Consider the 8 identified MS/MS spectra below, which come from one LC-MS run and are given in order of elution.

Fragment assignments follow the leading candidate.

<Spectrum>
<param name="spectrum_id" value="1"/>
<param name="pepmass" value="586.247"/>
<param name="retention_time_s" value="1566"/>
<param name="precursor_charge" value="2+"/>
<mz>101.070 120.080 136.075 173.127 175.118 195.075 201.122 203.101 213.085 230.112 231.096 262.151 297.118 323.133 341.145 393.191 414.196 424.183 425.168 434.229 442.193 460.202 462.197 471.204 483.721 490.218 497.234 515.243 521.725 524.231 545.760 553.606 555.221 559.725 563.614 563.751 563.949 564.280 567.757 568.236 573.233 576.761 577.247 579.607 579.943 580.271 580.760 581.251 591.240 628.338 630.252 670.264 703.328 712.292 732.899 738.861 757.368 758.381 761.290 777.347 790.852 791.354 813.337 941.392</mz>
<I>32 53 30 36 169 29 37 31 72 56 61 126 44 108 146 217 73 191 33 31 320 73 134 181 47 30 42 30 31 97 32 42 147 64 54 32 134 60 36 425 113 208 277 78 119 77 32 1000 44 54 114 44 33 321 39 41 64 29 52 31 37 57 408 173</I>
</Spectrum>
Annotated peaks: y1 = 175.118; y2 = 262.151; y3 = 393.191; y4 = 524.231; y5 = 581.251; y6 = 712.292; y7 = 813.337; y8 = 941.392; y8^2+ = 471.204; y9^2+ = 521.725; b2 = 231.096; b4 = 460.202; b5 = 591.240; y8-H2O^2+ = 462.197; b2-H2O = 213.085; b3-H2O = 341.145; b4-H2O = 442.193; b5-H2O = 573.233; b6-H2O = 630.252; b7-H2O = 761.290; a2 = 203.101; parent-H2O^2+ = 577.247; internal TQ = 230.112; Q immonium = 101.070
Top hit: ETQTMGMMSR
Certainty: very strong, 99%
Runners-up: nothing close
Chemical formula: C44H78N14O17S3; Observed mass: 1170.479 Da

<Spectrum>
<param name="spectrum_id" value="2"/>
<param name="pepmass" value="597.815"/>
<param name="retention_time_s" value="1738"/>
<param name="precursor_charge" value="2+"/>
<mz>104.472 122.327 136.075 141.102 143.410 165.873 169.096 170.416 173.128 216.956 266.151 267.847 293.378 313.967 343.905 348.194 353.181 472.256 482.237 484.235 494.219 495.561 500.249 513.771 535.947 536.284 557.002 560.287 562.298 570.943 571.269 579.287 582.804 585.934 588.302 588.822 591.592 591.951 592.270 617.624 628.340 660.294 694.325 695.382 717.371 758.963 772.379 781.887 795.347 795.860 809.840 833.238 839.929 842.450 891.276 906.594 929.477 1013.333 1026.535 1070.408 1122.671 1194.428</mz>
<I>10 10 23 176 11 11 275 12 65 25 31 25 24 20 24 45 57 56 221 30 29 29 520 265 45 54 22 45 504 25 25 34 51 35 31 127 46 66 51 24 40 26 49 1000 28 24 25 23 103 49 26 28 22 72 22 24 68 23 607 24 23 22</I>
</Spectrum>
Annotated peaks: y7 = 695.382; y7^2+ = 348.194; y8 = 842.450; y9 = 929.477; y10 = 1026.535; y10^2+ = 513.771; y11^2+ = 562.298; b2 = 169.096; b3 = 266.151; b4 = 353.181; b5 = 500.249; b5-H2O = 482.237; b6-H2O = 579.287; a2 = 141.102; a5 = 472.256
Top hit: APPSFPPPAASR
Certainty: strong, 90%
Runners-up: nothing close
Chemical formula: C55H83N15O15; Observed mass: 1193.615 Da

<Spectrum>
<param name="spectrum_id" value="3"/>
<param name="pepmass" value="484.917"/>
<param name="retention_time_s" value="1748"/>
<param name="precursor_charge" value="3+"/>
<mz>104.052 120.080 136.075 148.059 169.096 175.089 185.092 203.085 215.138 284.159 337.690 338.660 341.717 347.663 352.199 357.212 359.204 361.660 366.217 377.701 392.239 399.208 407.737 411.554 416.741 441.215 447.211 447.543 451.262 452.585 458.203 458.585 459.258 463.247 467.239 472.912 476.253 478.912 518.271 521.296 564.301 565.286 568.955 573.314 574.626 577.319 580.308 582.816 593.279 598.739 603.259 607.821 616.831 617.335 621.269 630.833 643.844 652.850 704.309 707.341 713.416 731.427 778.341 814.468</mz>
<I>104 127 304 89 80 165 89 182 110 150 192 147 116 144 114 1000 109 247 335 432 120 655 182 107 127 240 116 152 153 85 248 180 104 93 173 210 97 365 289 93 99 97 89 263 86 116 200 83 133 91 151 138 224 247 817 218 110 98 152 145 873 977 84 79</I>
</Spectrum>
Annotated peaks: y5 = 521.296; y7 = 731.427; y7^2+ = 366.217; y8^2+ = 416.741; b2 = 203.085; b5 = 458.203; b6 = 621.269; y7-H2O = 713.416; y7-H2O^2+ = 357.212; y8-H2O = 814.468; y8-H2O^2+ = 407.737; y11-H2O^2+ = 573.314; y12-H2O^2+ = 616.831; b6-H2O = 603.259; b7-H2O = 704.309; a2 = 175.089; parent-H2O^3+ = 478.912; internal PA = 169.096; internal SP = 185.092; internal LT = 215.138; M immonium = 104.052; Y immonium = 136.075; y12-H2O^2+ 13C = 617.335
Top hit: MASPAYTPLTTTAK
Certainty: strong, 90%
Runners-up: nothing close
Chemical formula: C64H105N15O21S; Observed mass: 1451.729 Da

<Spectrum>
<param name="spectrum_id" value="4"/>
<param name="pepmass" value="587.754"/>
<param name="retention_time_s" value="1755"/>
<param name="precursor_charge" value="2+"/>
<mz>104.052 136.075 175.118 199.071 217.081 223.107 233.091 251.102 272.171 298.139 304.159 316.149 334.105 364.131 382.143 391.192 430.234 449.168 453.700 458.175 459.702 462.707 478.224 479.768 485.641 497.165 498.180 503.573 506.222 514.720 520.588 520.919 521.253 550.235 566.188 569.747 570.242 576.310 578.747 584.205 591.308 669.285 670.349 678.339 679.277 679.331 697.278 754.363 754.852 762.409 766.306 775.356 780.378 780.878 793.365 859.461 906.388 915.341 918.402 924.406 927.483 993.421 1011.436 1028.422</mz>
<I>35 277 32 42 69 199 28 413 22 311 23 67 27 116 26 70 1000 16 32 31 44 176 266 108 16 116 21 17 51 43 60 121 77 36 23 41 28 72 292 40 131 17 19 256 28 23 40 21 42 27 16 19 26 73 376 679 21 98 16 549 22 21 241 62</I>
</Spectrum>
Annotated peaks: y1 = 175.118; y2 = 304.159; y3 = 391.192; y4 = 478.224; y5 = 591.308; y6 = 678.339; y7 = 793.365; y8 = 924.406; y8^2+ = 462.707; y9 = 1011.436; y9^2+ = 506.222; b2 = 251.102; b3 = 382.143; b4 = 497.165; b5 = 584.205; b6 = 697.278; y7-H2O = 775.356; y8-H2O = 906.388; y8-H2O^2+ = 453.700; y9-H2O = 993.421; b2-H2O = 233.091; b3-H2O = 364.131; b5-H2O = 566.188; b6-H2O = 679.277; b7-H2O = 766.306; a2 = 223.107; a6 = 669.285; parent-H2O^2+ = 578.747; internal SE-H2O = 199.071; internal SE = 217.081; internal DSL-H2O = 298.139; internal DSL = 316.149; internal SMD = 334.105; M immonium = 104.052; Y immonium = 136.075
Top hit: YSMDSLSSER
Certainty: very strong, 99%
Runners-up: nothing close
Chemical formula: C47H75N13O20S; Observed mass: 1173.493 Da

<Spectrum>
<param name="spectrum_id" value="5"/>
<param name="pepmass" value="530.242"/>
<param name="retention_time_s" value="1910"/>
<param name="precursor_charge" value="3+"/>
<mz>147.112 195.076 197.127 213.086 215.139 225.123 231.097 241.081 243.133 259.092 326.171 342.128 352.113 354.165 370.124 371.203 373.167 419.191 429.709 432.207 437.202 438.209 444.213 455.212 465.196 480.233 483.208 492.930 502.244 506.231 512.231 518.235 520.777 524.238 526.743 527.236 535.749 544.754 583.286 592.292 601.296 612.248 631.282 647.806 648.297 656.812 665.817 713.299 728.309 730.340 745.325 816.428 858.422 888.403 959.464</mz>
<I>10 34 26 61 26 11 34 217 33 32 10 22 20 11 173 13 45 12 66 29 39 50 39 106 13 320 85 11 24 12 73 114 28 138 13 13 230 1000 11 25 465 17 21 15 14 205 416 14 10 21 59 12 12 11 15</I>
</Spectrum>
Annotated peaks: y1 = 147.112; y3 = 371.203; y4 = 502.244; y5 = 631.282; y6 = 745.325; y6^2+ = 373.167; y7 = 858.422; y7^2+ = 429.709; y8 = 959.464; y8^2+ = 480.233; y9^2+ = 544.754; y10^2+ = 601.296; y11^2+ = 665.817; y11^3+ = 444.213; y12^2+ = 730.340; b2 = 259.092; y6-NH3 = 728.309; y9-H2O^2+ = 535.749; y10-H2O^2+ = 592.292; y11-H2O^2+ = 656.812; b2-H2O = 241.081; b3-H2O = 370.124; b4-H2O = 483.208; b5-H2O = 612.248; b6-H2O = 713.299; a2 = 231.097; parent-H2O^3+ = 524.238; internal TL-H2O = 197.127; internal TL = 215.139; internal EI-H2O = 225.123; internal EI = 243.133
Top hit: EEEIETLNEMSHK
Certainty: very strong, 99%
Runners-up: nothing close
Chemical formula: C65H105N17O27S; Observed mass: 1587.704 Da

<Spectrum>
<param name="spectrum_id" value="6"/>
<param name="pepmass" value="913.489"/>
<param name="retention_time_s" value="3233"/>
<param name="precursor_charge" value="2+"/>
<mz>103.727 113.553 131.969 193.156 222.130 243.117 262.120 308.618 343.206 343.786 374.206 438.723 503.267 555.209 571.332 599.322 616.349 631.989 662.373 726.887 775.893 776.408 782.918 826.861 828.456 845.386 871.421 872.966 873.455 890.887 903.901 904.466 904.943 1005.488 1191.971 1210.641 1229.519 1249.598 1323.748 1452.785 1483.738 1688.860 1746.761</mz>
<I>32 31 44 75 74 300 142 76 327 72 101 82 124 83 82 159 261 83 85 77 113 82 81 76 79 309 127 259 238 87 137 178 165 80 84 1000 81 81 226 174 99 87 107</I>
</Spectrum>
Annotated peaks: y3 = 343.206; y11 = 1210.641; y12 = 1323.748; y12^2+ = 662.373; b2 = 262.120; b4 = 503.267; b5 = 616.349; b5-NH3 = 599.322
Top hit: FNLQLPSLDDQVIPAR
Certainty: strong, 90%
Runners-up: nothing close
Chemical formula: C82H132N22O25; Observed mass: 1824.963 Da

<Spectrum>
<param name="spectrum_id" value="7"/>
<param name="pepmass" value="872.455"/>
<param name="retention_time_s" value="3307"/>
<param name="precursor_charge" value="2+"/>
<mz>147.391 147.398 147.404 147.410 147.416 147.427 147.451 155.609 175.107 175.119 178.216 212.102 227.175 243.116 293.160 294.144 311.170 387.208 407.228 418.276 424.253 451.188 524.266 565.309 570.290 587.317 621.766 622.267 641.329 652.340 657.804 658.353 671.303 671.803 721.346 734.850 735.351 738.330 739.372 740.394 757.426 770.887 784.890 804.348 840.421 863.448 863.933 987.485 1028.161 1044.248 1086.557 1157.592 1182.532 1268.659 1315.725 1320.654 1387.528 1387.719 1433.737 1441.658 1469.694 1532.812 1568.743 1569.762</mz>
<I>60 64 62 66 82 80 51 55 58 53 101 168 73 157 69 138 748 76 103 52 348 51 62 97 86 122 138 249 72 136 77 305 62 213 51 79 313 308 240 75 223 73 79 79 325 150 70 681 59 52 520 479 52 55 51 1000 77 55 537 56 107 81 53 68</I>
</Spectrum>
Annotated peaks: y1 = 175.119; y5 = 565.309; y6 = 652.340; y7 = 739.372; y8 = 840.421; y9 = 987.485; y10 = 1086.557; y11 = 1157.592; y12 = 1320.654; y13 = 1433.737; y14 = 1532.812; b2 = 212.102; b3 = 311.170; b4 = 424.253; b5 = 587.317; b6 = 658.353; b7 = 757.426; b3-H2O = 293.160; b3-NH3 = 294.144; b4-NH3 = 407.228; b5-NH3 = 570.290; b6-NH3 = 641.329; b7-NH3 = 740.394; parent-H2O^2+ = 863.448; parent-NH3^2+ = 863.933
Top hit: NPVIYAVFTSSGSVFR
Certainty: very strong, 99%
Runners-up: nothing close
Chemical formula: C81H122N20O23; Observed mass: 1742.895 Da

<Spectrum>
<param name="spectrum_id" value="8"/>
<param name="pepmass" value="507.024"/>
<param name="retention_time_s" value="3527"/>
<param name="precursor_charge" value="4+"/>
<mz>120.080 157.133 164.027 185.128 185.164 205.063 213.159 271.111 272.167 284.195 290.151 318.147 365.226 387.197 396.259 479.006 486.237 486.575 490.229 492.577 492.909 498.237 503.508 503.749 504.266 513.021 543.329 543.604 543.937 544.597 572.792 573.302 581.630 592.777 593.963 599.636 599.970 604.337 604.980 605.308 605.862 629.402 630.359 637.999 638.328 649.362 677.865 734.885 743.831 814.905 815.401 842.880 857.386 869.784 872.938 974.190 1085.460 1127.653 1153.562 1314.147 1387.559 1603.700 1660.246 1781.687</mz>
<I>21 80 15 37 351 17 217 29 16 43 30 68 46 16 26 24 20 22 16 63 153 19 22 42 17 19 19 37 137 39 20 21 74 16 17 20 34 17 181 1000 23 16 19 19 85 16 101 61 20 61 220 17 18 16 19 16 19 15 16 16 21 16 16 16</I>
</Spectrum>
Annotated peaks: y2 = 272.167; y6^2+ = 365.226; y8^2+ = 504.266; y9^2+ = 572.792; y11^2+ = 677.865; y12^2+ = 734.885; y13^2+ = 814.905; y13^3+ = 543.604; y15^3+ = 604.980; y16^3+ = 637.999; b2 = 213.159; b3 = 284.195; a2 = 185.164
Top hit: LVAIC[Carbamidomethyl]NPLHYDVVMKPR
Certainty: very strong, 99%
Runners-up: nothing close
Chemical formula: C91H149N25O23S2; Observed mass: 2024.067 Da

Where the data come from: Recorded for this sample: run type: standard. The technique used to fragment the peptides was HCD. Sample: chemically synthesised peptides.